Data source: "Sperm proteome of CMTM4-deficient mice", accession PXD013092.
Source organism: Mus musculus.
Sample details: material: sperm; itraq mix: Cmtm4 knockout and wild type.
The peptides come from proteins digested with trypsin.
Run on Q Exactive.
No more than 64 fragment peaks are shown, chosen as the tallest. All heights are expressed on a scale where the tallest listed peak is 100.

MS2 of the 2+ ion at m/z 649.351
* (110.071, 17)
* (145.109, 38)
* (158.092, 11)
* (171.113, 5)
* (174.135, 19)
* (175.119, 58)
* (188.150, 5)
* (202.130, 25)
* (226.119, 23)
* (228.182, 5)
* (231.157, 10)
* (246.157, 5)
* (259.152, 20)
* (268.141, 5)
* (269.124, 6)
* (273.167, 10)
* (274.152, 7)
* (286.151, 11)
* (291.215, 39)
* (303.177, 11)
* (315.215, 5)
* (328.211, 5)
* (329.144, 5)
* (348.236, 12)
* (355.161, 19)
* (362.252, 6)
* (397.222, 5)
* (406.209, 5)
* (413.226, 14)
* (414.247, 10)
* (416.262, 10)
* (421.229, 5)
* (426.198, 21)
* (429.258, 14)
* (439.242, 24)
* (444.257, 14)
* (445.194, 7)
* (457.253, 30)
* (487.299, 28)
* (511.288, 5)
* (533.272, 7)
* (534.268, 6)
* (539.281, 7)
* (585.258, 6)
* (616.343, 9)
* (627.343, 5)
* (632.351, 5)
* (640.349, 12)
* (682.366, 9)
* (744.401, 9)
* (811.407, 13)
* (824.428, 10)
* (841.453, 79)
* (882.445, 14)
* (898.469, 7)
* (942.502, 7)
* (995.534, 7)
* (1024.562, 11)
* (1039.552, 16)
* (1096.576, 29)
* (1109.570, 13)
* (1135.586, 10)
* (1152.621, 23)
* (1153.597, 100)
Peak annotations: 175.119 -> y1 +R, 303.177 -> y2 +Q, 416.262 -> y3 +I, 487.299 -> y4 +A, 616.343 -> y5 +E, 744.401 -> y6 +Q, 841.453 -> y7 +P, 421.229 -> y7^2, 942.502 -> y8 +T, 1039.552 -> y9 +P, 1096.576 -> y10 +G, 202.130 -> b1 +(itraq4)-G, 259.152 -> b2 +G, 457.253 -> b4 +PT, 682.366 -> b6 +PQ, 811.407 -> b7 +E, 882.445 -> b8 +A, 995.534 -> b9 +I, 158.092 -> y1-NH3, 286.151 -> y2-NH3, 824.428 -> y7-NH3, 439.242 -> b4-H2O, 174.135 -> a1, 231.157 -> a2, 328.211 -> a3, 429.258 -> a4, 640.349 -> precursor-H2O^2, 226.119 -> internal-PQ, 329.144 -> internal-QEA, 355.161 -> internal-PQE, 426.198 -> internal-PQEA, 539.281 -> internal-PQEAI, 145.109 -> tag ion
Putative IDs:
- (itraq4)-GGPTPQEAIQR: 99%
Formula: C52[13C]3H92N17[15N]O18
Backbone bonds with an ion: 10 of 10
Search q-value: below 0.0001
From protein: Charged multivesicular body protein 4b (Chmp4b, Q9D8B3)
Residues: 18-28
Neutral mass: 1296.687 Da